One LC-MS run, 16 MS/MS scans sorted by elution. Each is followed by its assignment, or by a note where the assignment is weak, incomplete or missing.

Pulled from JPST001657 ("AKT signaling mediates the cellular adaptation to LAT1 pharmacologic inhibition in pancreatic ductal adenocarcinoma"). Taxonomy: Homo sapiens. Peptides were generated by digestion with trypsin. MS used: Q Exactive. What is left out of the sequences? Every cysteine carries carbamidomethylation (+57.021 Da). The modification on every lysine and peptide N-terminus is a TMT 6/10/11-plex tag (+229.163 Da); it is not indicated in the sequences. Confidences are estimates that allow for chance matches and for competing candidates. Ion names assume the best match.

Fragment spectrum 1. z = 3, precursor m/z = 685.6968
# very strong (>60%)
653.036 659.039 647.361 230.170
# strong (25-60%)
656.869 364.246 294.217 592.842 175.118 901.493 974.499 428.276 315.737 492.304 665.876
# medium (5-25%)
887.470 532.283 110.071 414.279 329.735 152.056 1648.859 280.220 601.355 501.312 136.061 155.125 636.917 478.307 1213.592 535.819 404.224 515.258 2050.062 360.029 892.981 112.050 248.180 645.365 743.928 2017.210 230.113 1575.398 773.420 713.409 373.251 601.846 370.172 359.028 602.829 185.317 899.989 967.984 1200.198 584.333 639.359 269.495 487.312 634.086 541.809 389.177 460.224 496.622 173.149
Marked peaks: 175.118: y1; 230.113: internal-QT; 230.170: cleaved tag; 294.217: b1++; 329.735: b2++; 364.246: b3-H3PO4++; 404.224: y3; 428.276: b4-H3PO4++; 492.304: b5-H3PO4++; 515.258: y4-NH3; 532.283: y4; 535.819: b6-H3PO4++; 592.842: b7-H3PO4++; 645.365: y5; 653.036: precursor-H3PO4+++; 656.869: b8-H3PO4++; 713.409: b9-H3PO4++; 773.420: y6; 887.470: y7; 974.499: y8; 1213.592: y10-NH3
Sequence: KAS[Phospho]QQSNQIQTQR (firm)
Explained intensity: 46% | From protein: CTD small phosphatase-like protein 2 (CTDSPL2, Q05D32)

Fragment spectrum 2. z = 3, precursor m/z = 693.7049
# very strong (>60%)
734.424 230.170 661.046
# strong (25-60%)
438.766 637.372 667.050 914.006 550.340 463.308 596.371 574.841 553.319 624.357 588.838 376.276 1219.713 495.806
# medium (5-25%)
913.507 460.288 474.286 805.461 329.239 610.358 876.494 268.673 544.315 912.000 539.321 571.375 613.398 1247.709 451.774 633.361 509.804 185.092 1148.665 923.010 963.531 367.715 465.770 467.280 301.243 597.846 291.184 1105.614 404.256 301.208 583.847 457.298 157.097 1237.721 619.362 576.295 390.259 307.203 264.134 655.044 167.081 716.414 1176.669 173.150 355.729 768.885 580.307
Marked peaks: 157.097: internal-PS-CO; 167.081: internal-PS-H2O; 185.092: internal-PS; 230.170: cleaved tag; 301.243: a1; 307.203: b3++; 329.239: b1; 355.729: b4++; 367.715: y5++; 376.276: y1; 404.256: b5++; 438.766: b6-H3PO4++; 457.298: b2; 463.308: y2; 474.286: b7-H3PO4++; 509.804: b8-H3PO4++; 550.340: y3; 553.319: b9-H3PO4++; 588.838: b10-H3PO4++; 596.371: b3-NH3; 613.398: b3; 619.362: y4-H2O; 624.357: b11-H3PO4++; 637.372: y4; 661.046: precursor-H3PO4+++; 716.414: y5-H2O; 734.424: y5; 805.461: y6; 876.494: y7; 963.531: y8; 1105.614: y10; 1176.669: b10-H3PO4; 1247.709: b11-H3PO4
Sequence: VQRPPS[Phospho]AASAAPSSSK (firm)
Explained intensity: 64% | From protein: Nucleoporin NUP188 (NUP188, Q5SRE5)

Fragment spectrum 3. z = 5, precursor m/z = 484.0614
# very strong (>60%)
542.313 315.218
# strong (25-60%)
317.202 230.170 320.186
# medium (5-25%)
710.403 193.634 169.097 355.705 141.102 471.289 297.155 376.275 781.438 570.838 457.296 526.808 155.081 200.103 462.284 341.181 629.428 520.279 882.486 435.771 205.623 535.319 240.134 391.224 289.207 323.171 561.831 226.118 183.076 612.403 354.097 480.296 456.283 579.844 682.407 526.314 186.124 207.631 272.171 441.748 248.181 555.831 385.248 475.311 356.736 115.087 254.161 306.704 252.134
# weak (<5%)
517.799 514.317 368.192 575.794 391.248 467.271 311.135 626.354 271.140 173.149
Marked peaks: 141.102: internal-PA-CO; 155.081: internal-GP; 169.097: internal-PA; 200.103: internal-AQ; 226.118: internal-PAG; 230.170: cleaved tag; 240.134: internal-PAA; 254.161: internal-PR; 271.140: internal-AQA; 289.207: a1; 297.155: internal-PAQ; 306.704: y3-NH3++; 315.218: y3++; 317.202: b1; 323.171: internal-PAGP; 341.181: internal-PAAT; 356.736: y4-H3PO4++; 368.192: internal-PAQA; 376.275: y1; 435.771: y6-H3PO4++; 457.296: a3; 471.289: y7-H3PO4++; 514.317: a4; 520.279: y7++; 535.319: y8-H3PO4++; 542.313: b4; 570.838: y9-H3PO4++; 575.794: y8-NH3++; 612.403: y3-NH3; 629.428: y3; 682.407: a6; 710.403: b6; 781.438: b7; 882.486: b8
Sequence: SPAGPAATPAQAQAAST[Phospho]PRK (good)
Explained intensity: 71% | From protein: Treacle protein (TCOF1, Q13428)

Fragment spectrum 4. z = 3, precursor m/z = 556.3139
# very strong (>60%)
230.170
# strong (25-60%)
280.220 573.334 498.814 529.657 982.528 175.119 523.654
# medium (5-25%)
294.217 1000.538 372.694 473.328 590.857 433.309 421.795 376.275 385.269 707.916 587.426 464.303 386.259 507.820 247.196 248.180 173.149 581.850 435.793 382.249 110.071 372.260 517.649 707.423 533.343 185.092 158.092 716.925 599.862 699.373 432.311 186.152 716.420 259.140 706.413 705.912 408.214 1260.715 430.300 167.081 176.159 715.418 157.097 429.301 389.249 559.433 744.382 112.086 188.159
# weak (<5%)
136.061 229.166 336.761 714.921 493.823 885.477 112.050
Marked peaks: 112.086: imm(R-NH3); 158.092: y1-NH3; 175.119: y1; 230.170: cleaved tag; 259.140: y2-NH3; 294.217: b1++; 386.259: b3++; 389.249: y3; 435.793: b4++; 464.303: b5++; 498.814: b6-H3PO4++; 523.654: precursor-H3PO4+++; 559.433: a1; 573.334: y5; 587.426: b1; 590.857: b8-H3PO4++; 699.373: y7-H3PO4; 885.477: y9-H3PO4; 982.528: y10-H3PO4
Sequence: KPSVGS[Phospho]PSLTR (firm)
Explained intensity: 46% | From protein: Tubby-related protein 4 (TULP4, Q9NRJ4)

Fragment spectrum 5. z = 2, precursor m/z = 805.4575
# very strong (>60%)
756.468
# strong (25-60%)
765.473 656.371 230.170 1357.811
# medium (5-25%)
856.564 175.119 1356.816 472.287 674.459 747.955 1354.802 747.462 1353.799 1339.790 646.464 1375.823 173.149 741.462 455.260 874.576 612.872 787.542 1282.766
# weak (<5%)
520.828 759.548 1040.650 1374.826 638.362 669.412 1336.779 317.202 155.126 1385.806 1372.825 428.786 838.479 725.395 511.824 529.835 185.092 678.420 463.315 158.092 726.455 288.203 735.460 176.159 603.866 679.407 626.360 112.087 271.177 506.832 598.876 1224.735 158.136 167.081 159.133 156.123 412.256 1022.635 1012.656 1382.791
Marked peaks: 112.087: imm(R-NH3); 158.092: y1-NH3; 167.081: internal-PS-H2O; 175.119: y1; 185.092: internal-PS; 230.170: cleaved tag; 271.177: y2-NH3; 288.203: y2; 317.202: b1; 455.260: y4-NH3; 472.287: y4; 520.828: b6-H3PO4++; 612.872: b8-H3PO4++; 638.362: y6-H2O; 646.464: a2; 656.371: y6; 669.412: b9-H3PO4++; 674.459: b2; 725.395: y7-H3PO4; 756.468: precursor-H3PO4++; 759.548: a3; 787.542: b3; 838.479: y8-H3PO4; 856.564: b4-H3PO4; 1040.650: b6-H3PO4; 1224.735: b8-H3PO4
Sequence: SKLS[Phospho]PSPSLR (good)
Explained intensity: 56% | From protein: Zinc finger CCCH domain-containing protein 13 (ZC3H13, Q5T200)

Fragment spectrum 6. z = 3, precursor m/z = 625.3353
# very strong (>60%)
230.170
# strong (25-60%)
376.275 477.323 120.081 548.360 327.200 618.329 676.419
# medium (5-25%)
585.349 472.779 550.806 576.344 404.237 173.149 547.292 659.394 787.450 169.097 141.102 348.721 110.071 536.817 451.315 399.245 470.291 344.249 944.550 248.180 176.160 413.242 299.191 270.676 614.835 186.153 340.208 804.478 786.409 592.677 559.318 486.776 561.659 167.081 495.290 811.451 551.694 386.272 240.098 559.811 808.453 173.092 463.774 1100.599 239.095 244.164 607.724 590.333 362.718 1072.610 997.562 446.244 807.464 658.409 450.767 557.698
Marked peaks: 120.081: imm(F); 173.092: internal-AT; 230.170: cleaved tag; 244.164: b2++; 327.200: b4-H3PO4++; 362.718: b5-H3PO4++; 376.275: y1; 386.272: b1; 413.242: b6-H3PO4++; 470.291: b2-NH3; 477.323: y2; 486.776: b7-H3PO4++; 548.360: y3; 550.806: b8-H3PO4++; 592.677: precursor-H3PO4+++; 614.835: b9-H3PO4++; 658.409: y4-H2O; 659.394: y4-NH3; 676.419: y4; 787.450: y5-NH3; 804.478: y5; 1100.599: b8-H3PO4
Sequence: RTPS[Phospho]ATFQQATK (firm)
Explained intensity: 53% | From protein: Histone-lysine N-methyltransferase 2A (KMT2A, Q03164)

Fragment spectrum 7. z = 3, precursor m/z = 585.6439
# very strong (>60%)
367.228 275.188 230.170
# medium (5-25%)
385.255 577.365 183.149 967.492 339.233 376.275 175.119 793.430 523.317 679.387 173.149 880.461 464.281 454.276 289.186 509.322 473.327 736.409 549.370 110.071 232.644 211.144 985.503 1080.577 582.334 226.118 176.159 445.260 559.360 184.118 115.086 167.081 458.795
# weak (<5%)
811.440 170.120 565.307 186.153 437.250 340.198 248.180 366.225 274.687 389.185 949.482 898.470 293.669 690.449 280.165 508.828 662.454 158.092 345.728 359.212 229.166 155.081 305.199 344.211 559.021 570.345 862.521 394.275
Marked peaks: 110.071: imm(H); 155.081: internal-GP; 158.092: y1-NH3; 175.119: y1; 183.149: internal-PL-CO; 184.118: b1++; 211.144: internal-PL; 226.118: internal-PQ; 230.170: cleaved tag; 232.644: b2++; 289.186: b3++; 339.233: a1; 340.198: y6-H3PO4++; 345.728: b4++; 367.228: b1; 385.255: y3; 389.185: y6++; 454.276: y4-H3PO4; 464.281: b2; 549.370: a3; 559.360: b3-H2O; 577.365: b3; 582.334: y5-H3PO4; 662.454: a4; 679.387: y6-H3PO4; 690.449: b4; 736.409: y7-H3PO4; 793.430: y8-H3PO4; 880.461: y9-H3PO4; 967.492: y10-H3PO4; 1080.577: y11-H3PO4
Sequence: HPLLSSGGPQS[Phospho]PLR (firm)
Explained intensity: 63% | From protein: Calmodulin-regulated spectrin-associated protein 3 (CAMSAP3, Q9P1Y5)

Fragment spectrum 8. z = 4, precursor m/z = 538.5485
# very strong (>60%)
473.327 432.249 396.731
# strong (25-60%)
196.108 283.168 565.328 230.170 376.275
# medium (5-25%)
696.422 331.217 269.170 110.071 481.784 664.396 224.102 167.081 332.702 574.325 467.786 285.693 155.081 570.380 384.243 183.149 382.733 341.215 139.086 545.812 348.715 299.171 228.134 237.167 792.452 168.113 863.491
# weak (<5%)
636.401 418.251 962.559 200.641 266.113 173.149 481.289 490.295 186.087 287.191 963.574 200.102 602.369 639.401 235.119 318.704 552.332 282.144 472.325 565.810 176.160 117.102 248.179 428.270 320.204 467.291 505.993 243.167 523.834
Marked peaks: 110.071: imm(H); 155.081: internal-GP; 186.087: internal-QG; 200.102: internal-QA; 228.134: internal-VQ; 230.170: cleaved tag; 235.119: internal-PH; 237.167: y2++; 283.168: b3++; 285.693: y3++; 299.171: internal-VQA; 320.204: y4-H3PO4++; 331.217: b1; 332.702: b4++; 348.715: y5-H3PO4++; 376.275: y1; 396.731: b5++; 428.270: b2; 432.249: b6++; 473.327: y2; 481.784: b7++; 545.812: b8++; 565.328: b3; 565.810: b9-NH3++; 570.380: y3; 574.325: b9++; 636.401: a4; 639.401: y4-H3PO4; 664.396: b4; 696.422: y5-H3PO4; 792.452: b5; 863.491: b6; 962.559: b7; 963.574: y8-H3PO4
Sequence: TPHVQAVQGPLGS[Phospho]PPK (firm)
Explained intensity: 74% | From protein: Plectin (PLEC, Q15149)

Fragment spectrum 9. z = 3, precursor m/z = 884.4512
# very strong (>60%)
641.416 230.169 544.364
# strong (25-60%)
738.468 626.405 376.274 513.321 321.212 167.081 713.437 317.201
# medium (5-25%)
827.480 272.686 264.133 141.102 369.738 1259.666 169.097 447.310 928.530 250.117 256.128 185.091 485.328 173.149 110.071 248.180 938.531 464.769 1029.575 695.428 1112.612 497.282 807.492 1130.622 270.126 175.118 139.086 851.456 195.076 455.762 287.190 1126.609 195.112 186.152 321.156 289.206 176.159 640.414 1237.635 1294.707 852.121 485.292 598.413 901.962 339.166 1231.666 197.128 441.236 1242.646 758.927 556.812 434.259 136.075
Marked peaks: 141.102: internal-PA-CO; 169.097: internal-PA; 195.112: internal-PP; 197.128: internal-PV; 230.169: cleaved tag; 256.128: internal-PAS; 272.686: y3++; 289.206: a1; 317.201: b1; 321.212: y4++; 369.738: y5++; 376.274: y1; 447.310: y2; 485.328: a3; 513.321: b3; 544.364: y3; 598.413: a4; 626.405: b4; 641.416: y4; 695.428: b5-H2O; 713.437: b5; 738.468: y5; 807.492: y6-H3PO4; 827.480: b6; 928.530: b7; 938.531: y7-H3PO4; 1029.575: b8; 1112.612: b9-H2O; 1126.609: y9-H3PO4; 1130.622: b9; 1231.666: a10; 1242.646: b10-NH3; 1259.666: b10; 1294.707: y11-H3PO4
Sequence: SPVLSNTTTEPASTMS[Phospho]PPPAK (good)
Explained intensity: 73% | From protein: Ubiquitin carboxyl-terminal hydrolase 36 (USP36, Q9P275)

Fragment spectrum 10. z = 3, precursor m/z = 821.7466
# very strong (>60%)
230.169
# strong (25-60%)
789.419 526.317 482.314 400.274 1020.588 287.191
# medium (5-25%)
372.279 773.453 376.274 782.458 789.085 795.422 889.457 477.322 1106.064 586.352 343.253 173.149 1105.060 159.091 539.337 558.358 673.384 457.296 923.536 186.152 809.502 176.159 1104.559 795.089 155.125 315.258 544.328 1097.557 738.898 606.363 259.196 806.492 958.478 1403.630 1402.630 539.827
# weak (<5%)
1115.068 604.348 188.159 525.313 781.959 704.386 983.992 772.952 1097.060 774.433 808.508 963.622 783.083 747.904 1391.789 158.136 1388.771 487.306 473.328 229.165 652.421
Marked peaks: 159.091: imm(W); 230.169: cleaved tag; 259.196: a1; 287.191: b1; 372.279: a2; 376.274: y1; 400.274: b2; 477.322: y2; 482.314: y4++; 539.827: y5++; 558.358: a3; 586.352: b3; 604.348: y6++; 606.363: y3; 673.384: b4; 704.386: y8++; 738.898: y9-H3PO4++; 774.433: b5; 789.085: precursor-H3PO4+++; 789.419: precursor-H3PO4+++ isotope; 889.457: b6; 958.478: b7-H3PO4; 963.622: y4; 1402.630: b11-H3PO4; 1403.630: b11-H3PO4 isotope
Sequence: GLWSTDS[Phospho]AEEDKETK (firm)
Explained intensity: 55% | From protein: M-phase phosphoprotein 8 (MPHOSPH8, Q99549)

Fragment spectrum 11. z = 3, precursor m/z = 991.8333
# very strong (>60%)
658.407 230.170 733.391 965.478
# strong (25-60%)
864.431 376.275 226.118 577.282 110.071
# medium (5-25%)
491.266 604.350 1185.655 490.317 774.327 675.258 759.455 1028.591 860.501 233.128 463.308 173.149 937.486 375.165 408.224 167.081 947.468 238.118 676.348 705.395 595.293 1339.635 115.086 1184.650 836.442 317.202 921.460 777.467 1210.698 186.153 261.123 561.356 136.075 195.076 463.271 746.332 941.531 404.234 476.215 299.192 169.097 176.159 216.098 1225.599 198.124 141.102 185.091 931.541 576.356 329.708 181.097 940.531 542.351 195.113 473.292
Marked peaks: 136.075: imm(Y); 141.102: internal-PA-CO; 169.097: internal-PA; 198.124: internal-PQ-CO; 216.098: internal-NT; 226.118: internal-PQ; 230.170: cleaved tag; 233.128: internal-PY-CO; 261.123: internal-PY; 317.202: b1; 329.708: y4++; 375.165: internal-PYN; 376.275: y1; 404.234: b2; 463.271: a3; 473.292: y2-NH3; 476.215: internal-TPYN; 490.317: y2; 491.266: b3; 561.356: y3; 576.356: a4; 604.350: b4; 658.407: y4; 705.395: a5; 733.391: b5; 759.455: y5; 836.442: a6; 860.501: y6; 864.431: b6; 931.541: y7; 937.486: a7; 947.468: b7-H2O; 965.478: b7; 1028.591: y8; 1210.698: y10-H3PO4; 1225.599: b9; 1339.635: b10
Sequence: SSSLEMTPYNTPQLS[Phospho]PATTPANK (good); or SSSLEMTPYNT[Phospho]PQLSPATTPANK (speculative)
Positional isomers that this scan does not fully resolve.
Explained intensity: 70% | From protein: GTPase-activating protein and VPS9 domain-containing protein 1 (GAPVD1, Q14C86)

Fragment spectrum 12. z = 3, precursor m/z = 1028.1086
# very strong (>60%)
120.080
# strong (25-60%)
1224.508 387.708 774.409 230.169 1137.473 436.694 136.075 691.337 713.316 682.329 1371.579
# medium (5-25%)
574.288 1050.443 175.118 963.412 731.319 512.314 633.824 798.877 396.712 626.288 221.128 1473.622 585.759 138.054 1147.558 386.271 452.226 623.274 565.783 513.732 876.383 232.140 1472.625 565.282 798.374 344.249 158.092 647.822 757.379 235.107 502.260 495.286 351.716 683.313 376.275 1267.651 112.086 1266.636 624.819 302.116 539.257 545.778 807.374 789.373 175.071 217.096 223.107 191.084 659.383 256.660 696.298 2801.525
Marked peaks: 112.086: imm(R-NH3); 120.080: imm(F); 136.075: imm(Y); 158.092: y1-NH3; 175.071: internal-SS; 175.118: y1; 217.096: internal-FS-H2O; 230.169: cleaved tag; 232.140: y2; 235.107: internal-FS; 256.660: b3-H3PO4++; 386.271: b1; 387.708: b5-H3PO4++; 436.694: b5++; 452.226: y4; 502.260: b8-H3PO4++; 512.314: b3-H3PO4; 513.732: b7-H2O++; 539.257: y5; 545.778: b9-H3PO4++; 574.288: b10-H3PO4++; 585.759: b9-H2O++; 623.274: b10++; 626.288: y6; 647.822: b11-H3PO4++; 659.383: b4-H3PO4; 691.337: b12-H3PO4++; 696.298: y7-NH3; 713.316: y7; 731.319: b12-H2O++; 774.409: b5-H3PO4; 807.374: b14-H3PO4++; 876.383: y8; 963.412: y9; 1050.443: y10; 1137.473: y11; 1147.558: b10-H3PO4; 1224.508: y12; 1371.579: y13; 1472.625: y14; 1473.622: y14 isotope
Sequence: RGS[Phospho]FDATGSGFSMTFSSSSYSSSGYGR (firm)
Explained intensity: 74% | From protein: Plectin (PLEC, Q15149)

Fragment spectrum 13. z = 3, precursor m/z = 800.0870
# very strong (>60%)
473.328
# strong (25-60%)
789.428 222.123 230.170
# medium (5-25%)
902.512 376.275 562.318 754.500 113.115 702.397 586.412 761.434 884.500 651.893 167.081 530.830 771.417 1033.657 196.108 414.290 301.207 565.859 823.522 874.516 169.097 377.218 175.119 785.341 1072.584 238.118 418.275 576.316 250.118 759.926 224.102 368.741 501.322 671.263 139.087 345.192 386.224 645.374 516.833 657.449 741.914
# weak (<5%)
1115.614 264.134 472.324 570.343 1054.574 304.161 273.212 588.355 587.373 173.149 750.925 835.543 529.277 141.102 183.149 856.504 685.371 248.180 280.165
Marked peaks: 141.102: internal-PA-CO; 169.097: internal-PA; 230.170: cleaved tag; 273.212: a1; 301.207: b1; 376.275: y1; 414.290: b2; 473.328: y2; 501.322: b3; 565.859: y9-H3PO4++; 570.343: b4-H2O; 586.412: y3; 588.355: b4; 645.374: b5; 657.449: y4; 702.397: b6; 754.500: y5; 761.434: a7; 771.417: b7-H2O; 789.428: b7; 823.522: y6-H3PO4; 874.516: a8; 884.500: b8-H2O; 902.512: b8; 1033.657: y8-H3PO4; 1072.584: b10-H3PO4
Sequence: ALSSGGSITS[Phospho]PPLS[Phospho]PALPK (good); or ALSSGGSIT[Phospho]SPPLS[Phospho]PALPK (speculative)
Positional isomers that this scan does not fully resolve.
Explained intensity: 59% | From protein: GRB10-interacting GYF protein 2 (GIGYF2, Q6Y7W6)

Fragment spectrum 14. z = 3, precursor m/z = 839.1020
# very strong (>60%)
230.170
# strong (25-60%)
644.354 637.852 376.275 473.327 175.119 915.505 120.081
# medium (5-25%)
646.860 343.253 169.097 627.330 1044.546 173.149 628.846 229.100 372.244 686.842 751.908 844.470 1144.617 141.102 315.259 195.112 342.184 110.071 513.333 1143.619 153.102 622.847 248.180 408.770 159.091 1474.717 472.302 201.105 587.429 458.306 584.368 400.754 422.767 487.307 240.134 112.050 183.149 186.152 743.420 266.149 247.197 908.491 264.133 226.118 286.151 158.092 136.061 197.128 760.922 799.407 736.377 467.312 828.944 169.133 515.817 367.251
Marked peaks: 158.092: y1-NH3; 175.119: y1; 230.170: cleaved tag; 286.151: y2-NH3; 342.184: internal-PML; 372.244: b3-H3PO4++; 422.767: b4-H3PO4++; 472.302: b5-H3PO4++; 515.817: b6-H3PO4++; 587.429: b1; 627.330: y5-NH3; 637.852: b8-H3PO4++; 644.354: y5; 686.842: b8++; 736.377: b9++; 743.420: y6; 751.908: b10-H3PO4++; 844.470: y7; 915.505: y8; 1044.546: y9; 1143.619: y10; 1144.617: y10 isotope; 1474.717: y13
Sequence: KSS[Phospho]TVSEDVEATVPMLQR (fair); or KS[Phospho]STVSEDVEATVPMLQR (speculative)
Positional isomers that this scan does not fully resolve.
From protein: Volume-regulated anion channel subunit LRRC8A (LRRC8A, Q8IWT6)

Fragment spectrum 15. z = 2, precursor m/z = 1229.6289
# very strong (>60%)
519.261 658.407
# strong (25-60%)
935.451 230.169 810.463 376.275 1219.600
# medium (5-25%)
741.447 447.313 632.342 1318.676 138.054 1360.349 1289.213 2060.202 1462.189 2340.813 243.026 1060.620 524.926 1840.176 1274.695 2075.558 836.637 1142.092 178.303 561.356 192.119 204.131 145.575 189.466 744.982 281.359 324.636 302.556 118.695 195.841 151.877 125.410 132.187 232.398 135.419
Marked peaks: 230.169: cleaved tag; 376.275: y1; 447.313: y2; 519.261: b3; 561.356: y3; 632.342: b4; 658.407: y4; 741.447: y5-H3PO4; 935.451: b7; 1219.600: b10; 1318.676: b11
Sequence: SSDITSDLGNVLTST[Phospho]PNAK (good)
Explained intensity: 55%

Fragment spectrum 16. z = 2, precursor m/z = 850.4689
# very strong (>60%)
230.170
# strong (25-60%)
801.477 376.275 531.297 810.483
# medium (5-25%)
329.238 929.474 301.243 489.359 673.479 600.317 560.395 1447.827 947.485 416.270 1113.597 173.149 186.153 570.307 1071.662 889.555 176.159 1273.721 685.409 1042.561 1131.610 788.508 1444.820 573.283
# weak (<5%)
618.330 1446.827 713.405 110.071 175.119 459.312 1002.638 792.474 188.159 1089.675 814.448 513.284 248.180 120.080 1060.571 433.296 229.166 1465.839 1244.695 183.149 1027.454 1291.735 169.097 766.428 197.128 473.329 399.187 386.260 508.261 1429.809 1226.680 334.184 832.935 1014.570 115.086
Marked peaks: 230.170: cleaved tag; 301.243: a1; 329.238: b1; 376.275: y1; 416.270: b2; 489.359: y2; 513.284: b3-H2O; 531.297: b3; 560.395: y3; 600.317: b4-H3PO4; 673.479: y4; 713.405: b5-H3PO4; 788.508: y5; 801.477: precursor-H3PO4++; 814.448: b6-H3PO4; 889.555: y6; 929.474: b7-H3PO4; 1002.638: y7; 1027.454: b7; 1042.561: b8-H3PO4; 1071.662: y8-H3PO4; 1113.597: b9-H3PO4; 1226.680: b10-H3PO4; 1273.721: y10-H3PO4
Sequence: VSDS[Phospho]LTDLALK (firm)
Explained intensity: 67% | From protein: Activating signal cointegrator 1 complex subunit 3 (ASCC3, Q8N3C0)